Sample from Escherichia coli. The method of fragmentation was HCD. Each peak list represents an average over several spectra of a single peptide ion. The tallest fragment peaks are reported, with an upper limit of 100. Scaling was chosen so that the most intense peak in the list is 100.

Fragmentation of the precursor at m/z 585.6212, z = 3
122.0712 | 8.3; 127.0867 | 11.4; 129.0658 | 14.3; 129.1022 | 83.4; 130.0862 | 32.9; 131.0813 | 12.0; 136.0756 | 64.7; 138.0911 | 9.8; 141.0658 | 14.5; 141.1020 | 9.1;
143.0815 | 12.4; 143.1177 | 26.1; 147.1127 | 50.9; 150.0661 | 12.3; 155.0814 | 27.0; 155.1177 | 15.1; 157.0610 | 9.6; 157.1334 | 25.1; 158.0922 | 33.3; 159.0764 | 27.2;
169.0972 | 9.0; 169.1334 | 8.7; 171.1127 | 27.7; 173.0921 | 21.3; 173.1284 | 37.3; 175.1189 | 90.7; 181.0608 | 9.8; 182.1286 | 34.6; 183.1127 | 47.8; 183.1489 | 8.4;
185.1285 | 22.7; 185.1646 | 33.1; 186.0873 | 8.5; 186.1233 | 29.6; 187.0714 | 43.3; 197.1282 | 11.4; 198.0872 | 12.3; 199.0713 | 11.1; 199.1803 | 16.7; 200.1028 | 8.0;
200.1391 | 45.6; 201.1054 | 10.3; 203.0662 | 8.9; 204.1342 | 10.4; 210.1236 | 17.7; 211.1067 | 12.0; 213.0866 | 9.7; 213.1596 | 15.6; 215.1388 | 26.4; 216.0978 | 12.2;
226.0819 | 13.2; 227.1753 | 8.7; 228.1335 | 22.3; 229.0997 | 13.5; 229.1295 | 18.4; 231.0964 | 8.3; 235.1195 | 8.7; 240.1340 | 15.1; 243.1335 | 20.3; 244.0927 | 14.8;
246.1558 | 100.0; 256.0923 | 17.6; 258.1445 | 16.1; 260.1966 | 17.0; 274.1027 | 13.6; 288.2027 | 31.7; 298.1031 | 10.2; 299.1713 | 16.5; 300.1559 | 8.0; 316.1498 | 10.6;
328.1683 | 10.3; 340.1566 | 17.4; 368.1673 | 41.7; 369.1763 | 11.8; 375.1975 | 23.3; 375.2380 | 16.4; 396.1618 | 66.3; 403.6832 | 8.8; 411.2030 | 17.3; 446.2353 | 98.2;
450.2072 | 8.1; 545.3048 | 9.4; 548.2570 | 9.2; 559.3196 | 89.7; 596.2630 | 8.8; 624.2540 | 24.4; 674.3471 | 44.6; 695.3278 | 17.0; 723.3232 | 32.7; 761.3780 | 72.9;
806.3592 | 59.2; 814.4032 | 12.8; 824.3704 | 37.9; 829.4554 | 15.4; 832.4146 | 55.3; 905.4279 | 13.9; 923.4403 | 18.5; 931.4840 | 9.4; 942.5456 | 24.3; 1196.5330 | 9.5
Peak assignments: 175.1189: y1 +R | 246.1558: y2 +A | 375.1975: y3 +E | 446.2353: y4 +A | 559.3196: y5 +I | 674.3471: y6 +D | 761.3780: y7 +S | 832.4146: y8 +A | 931.4840: y9 +V | 396.1618: b5 | 624.2540: b7 +PM | 723.3232: b8 +V | 824.3704: b9 +T | 923.4403: b10 +V | 1196.5330: b13 +ASD | 158.0922: y1-NH3 | 229.1295: y2-NH3 | 814.4032: y8-H2O | 806.3592: b9-H2O | 403.6832: b9-H2O²⁺ | 905.4279: b10-H2O | 368.1673: a5 | 596.2630: a7 | 695.3278: a8 | 240.1340: internal-VAS-H2O | 256.0923: internal-ASD-H2O | 258.1445: internal-VAS | 274.1027: internal-ASD | 300.1559: internal-DIA | 316.1498: internal-SDI | 328.1683: internal-PMV | 369.1763: a5 iso1
Best match: GGSGHPMVTVASDIAEAR, 0.99
Mods: none
Formula: C72H119N23O26S
Calculated monoisotopic mass: 1753.8417 Da
Explained intensity: 45%
Backbone bonds with an ion: 12 of 17